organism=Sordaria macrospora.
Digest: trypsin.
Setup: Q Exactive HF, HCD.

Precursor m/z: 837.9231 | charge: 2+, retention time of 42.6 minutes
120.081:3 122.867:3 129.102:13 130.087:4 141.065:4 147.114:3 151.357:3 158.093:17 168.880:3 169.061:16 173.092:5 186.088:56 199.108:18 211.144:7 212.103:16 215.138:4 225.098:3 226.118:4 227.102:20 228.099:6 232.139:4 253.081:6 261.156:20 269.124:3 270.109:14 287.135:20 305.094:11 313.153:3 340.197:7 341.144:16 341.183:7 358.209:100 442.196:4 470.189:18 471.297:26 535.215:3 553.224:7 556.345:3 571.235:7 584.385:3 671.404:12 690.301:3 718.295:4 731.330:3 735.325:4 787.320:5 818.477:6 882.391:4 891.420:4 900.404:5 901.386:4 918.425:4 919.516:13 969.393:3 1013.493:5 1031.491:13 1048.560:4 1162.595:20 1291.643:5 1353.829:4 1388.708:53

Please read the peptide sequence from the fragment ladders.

Charge 2+ and m/z 837.9231 put the neutral mass of the precursor at 1673.832 Da.

y-ion series, C-terminus onward, starting at 19.018 (water plus a proton):
y1 147.114: +128.096 = K
y2 261.156: +114.042 = N
y3 358.209: +97.053 = P
y4 471.297: +113.088 = L/I
y5 584.385: +113.088 = L/I
y6 671.404: +87.019 = S
y7 818.477: +147.073 = F
y8 919.516: +101.039 = T
y9 1048.560: +129.044 = E
y10 1162.595: +114.035 = N
y11 1291.643: +129.048 = E
y12 1388.708: +97.065 = P
Taking the last y ion from MH+ leaves 286.13 = an unread stretch

b ions, from the N-terminus, starting at a proton (1.007):
b2 186.088: +185.081 = maybe A + N, or G + Q; order not shown
b3 287.135: +101.047 = T

So far the sequence reads (185.081 Da)TPENETFSLLPNK, with masses in place of the unread parts. Read L as L or I.

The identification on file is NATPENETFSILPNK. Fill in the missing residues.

185.081: NA, 185.080 by calculation
The peptide's calculated mass is 1673.826 Da.

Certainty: secure, 99%
Annotated peaks: {"120.081": "F immonium", "129.102": "y_1-H2O", "130.087": "y_1-NH3", "147.114": "y_1", "158.093": "a_2", "169.061": "b_2-NH3", "173.092": "int. AT", "186.088": "b_2", "199.108": "int. TP", "211.144": "int. LP", "212.103": "int. PN", "227.102": "int. PE", "261.156": "y_2", "269.124": "b_3-H2O", "270.109": "b_3-NH3", "287.135": "b_3", "340.197": "y_3-H2O", "341.144": "int. PEN", "341.183": "y_3-NH3", "358.209": "y_3", "442.196": "int. TPEN", "470.189": "int. PENE", "471.297": "y_4", "571.235": "int. PENET", "584.385": "y_5", "671.404": "y_6", "818.477": "y_7", "919.516": "y_8", "1048.560": "y_9", "1162.595": "y_10", "1291.643": "y_11", "1388.708": "y_12"}